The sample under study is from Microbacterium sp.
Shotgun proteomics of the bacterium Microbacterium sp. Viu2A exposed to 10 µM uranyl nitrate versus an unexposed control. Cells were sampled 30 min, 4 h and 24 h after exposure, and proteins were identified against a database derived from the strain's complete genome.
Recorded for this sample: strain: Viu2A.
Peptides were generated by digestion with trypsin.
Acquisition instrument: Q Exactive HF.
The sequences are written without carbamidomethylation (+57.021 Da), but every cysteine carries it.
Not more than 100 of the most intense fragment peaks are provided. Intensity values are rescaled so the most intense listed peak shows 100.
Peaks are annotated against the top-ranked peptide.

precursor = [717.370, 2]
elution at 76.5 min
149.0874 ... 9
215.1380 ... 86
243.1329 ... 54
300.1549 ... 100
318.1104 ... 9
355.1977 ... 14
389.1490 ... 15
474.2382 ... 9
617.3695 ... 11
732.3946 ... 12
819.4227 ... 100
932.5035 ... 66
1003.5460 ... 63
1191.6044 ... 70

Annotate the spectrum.
a2 215.1380
b2 243.1329
b3 300.1549
internal EGM 318.1104
internal EGMA 389.1490
y6 617.3695
y7 732.3946
y8 819.4227
y9 932.5035
y10 1003.5460
y12 1191.6044

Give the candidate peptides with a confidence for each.
IEGMALSDATNALK
How sure: near certain, 99%

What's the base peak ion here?
m/z 819.4227 is y8: the last 8 residues (SDATNALK), charge 1+.

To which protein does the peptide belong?
non-specific serine/threonine protein kinase (MLI01_01260, A0A4Y4B0H0, Microbacterium maritypicum), residues 438 to 451 (other genes whose proteins hold it: 1).